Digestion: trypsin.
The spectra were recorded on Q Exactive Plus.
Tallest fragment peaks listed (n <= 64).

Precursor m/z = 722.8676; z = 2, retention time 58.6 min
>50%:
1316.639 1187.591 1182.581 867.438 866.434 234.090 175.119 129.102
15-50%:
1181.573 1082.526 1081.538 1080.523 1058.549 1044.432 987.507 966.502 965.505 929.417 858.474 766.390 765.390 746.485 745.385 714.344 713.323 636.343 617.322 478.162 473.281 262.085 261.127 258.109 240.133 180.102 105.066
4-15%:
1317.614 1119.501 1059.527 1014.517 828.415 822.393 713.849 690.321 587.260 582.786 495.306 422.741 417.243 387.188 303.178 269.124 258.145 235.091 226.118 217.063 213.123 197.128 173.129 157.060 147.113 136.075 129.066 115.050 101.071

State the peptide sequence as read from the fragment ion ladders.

A precursor at m/z 722.8676 with charge 2+ means a neutral mass of 1443.721 Da.

The y series is read from the C-terminus and starts from water plus a proton (19.018):
y1 175.119: +156.101 = R
y3 417.243: +242.124 = a gap that fits E + L/I, or K + N (order open)
y5 617.322: +200.079 = a gap that fits A + E (order open)
y6 745.385: +128.063 = Q
y7 858.474: +113.089 = L/I
y8 987.507: +129.033 = E
y9 1058.549: +71.042 = A
y10 1187.591: +129.042 = E
y11 1316.639: +129.048 = E
From: last y ion; to: whole peptide (MH+); difference: 128.09 = K

b ions, from the N-terminus, starting at a proton (1.007):
b2 258.145: +257.138 = a gap that fits E + K, or R + T (order open)
b3 387.188: +129.043 = E
b5 587.260: +200.072 = a gap that fits A + E (order open)
b7 828.415: +241.155 = a gap that fits L/I + Q (order open)

Partial sequence: KEEAELQ[200.079][242.124]R. Any L could be I.

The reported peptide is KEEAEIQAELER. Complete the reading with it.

200.079 = AE (calculated 200.080)
242.124 = LE (calculated 242.127)
Whole peptide: calculated 1443.721 Da, measured 1443.721.

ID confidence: 99%
Fragment matches: 101.071 Q immonium, 175.119 y1, 240.133 b2-H2O, 258.145 b2, 387.188 b3, 417.243 y3, 587.260 b5, 617.322 y5, 713.849 prec-H2O++, 714.344 prec-NH3++, 745.385 y6, 828.415 b7, 858.474 y7, 987.507 y8, 1058.549 y9, 1187.591 y10, 1316.639 y11